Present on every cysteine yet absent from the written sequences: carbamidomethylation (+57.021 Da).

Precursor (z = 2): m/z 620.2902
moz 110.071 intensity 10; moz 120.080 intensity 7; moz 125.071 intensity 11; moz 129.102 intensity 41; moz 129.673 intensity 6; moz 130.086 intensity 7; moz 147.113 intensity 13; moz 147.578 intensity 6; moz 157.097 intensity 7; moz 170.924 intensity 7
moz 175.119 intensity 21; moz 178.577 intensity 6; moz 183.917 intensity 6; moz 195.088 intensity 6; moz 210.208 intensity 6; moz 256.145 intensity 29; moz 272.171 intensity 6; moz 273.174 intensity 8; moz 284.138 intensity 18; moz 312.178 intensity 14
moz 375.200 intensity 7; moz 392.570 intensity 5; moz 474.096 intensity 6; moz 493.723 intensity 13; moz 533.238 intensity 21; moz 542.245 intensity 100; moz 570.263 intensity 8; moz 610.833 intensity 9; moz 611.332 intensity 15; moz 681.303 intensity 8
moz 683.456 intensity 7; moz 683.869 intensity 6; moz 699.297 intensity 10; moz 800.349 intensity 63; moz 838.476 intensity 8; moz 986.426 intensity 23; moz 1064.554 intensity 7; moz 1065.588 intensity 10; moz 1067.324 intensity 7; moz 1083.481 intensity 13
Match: GVPWTEEEHR, probability 99%
Precursor error: -1.7 ppm
Intensity explained: 69%
Bond coverage: 7 of 9
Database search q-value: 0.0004
Precursor neutral mass: 1238.566 Da
Order taken from the database: G1-V2
Peaks accounted for: 542.245 is y_8^2+, 800.349 is y_6, 129.102 is a_2, 256.145 is int PW-CO, 986.426 is y_7, 175.119 is y_1, 533.238 is b_9^2+, 284.138 is int PW, 312.178 is y_2, 493.723 is y_7^2+, 1083.481 is y_8, 699.297 is y_5, 110.071 is Imm-H, 681.303 is y_5-H2O, 570.263 is y_4, 157.097 is b_2

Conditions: Sample species: Marchantia polymorpha. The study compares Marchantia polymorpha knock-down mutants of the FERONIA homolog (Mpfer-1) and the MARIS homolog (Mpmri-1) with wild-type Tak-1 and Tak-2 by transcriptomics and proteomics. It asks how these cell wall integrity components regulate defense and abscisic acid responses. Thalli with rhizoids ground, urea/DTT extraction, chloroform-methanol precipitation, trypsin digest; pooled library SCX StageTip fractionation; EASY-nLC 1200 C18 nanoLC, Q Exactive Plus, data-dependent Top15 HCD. Sample conditions: run type: fraction series; material: thallus with rhizoids; pooled conditions: Tak-1, Tak-2, Mpfer-1, Mpmri-1; extract: strong cation exchange fractionation; fraction: SCX fraction 8. Cleavage enzyme: trypsin. Instrument: Q Exactive Plus (fragmentation by HCD).